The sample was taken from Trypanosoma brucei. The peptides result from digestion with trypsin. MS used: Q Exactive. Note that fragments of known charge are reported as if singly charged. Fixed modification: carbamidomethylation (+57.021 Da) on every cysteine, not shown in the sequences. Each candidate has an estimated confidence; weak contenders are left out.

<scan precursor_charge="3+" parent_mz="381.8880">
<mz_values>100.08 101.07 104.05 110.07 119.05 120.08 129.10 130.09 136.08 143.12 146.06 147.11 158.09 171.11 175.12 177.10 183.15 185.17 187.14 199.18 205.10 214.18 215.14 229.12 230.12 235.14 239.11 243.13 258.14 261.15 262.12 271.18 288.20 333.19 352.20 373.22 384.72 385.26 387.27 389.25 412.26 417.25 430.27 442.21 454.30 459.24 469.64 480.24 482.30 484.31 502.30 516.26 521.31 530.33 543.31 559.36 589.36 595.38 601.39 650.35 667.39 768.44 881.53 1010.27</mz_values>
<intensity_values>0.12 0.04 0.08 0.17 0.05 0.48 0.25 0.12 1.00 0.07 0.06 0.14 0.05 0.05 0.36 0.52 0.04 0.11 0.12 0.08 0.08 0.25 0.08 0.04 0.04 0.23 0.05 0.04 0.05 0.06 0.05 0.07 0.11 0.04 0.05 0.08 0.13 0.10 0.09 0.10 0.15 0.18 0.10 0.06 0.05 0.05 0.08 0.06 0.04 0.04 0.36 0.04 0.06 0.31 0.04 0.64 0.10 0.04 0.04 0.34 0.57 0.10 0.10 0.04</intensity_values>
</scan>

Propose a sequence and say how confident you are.
YVLTHLLER (confidence 95%)

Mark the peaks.
y1 = 175.12, y3 = 417.25, y4 = 530.33, y5 = 667.39, y6 = 768.44, y6^2 = 384.72, y7 = 881.53, y1-17 = 158.09, a2 = 235.14, int LTH = 352.20, imm H = 110.07, imm Y = 136.08

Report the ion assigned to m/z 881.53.
mz=881.53; ion=y7; description=the last 7 residues (LTHLLER), charge 1+

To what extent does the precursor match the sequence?
Referenced to the computed m/z of 381.8889, the error is -2.3 ppm.

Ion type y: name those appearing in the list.
y1, y3, y4, y5, y6 and y7.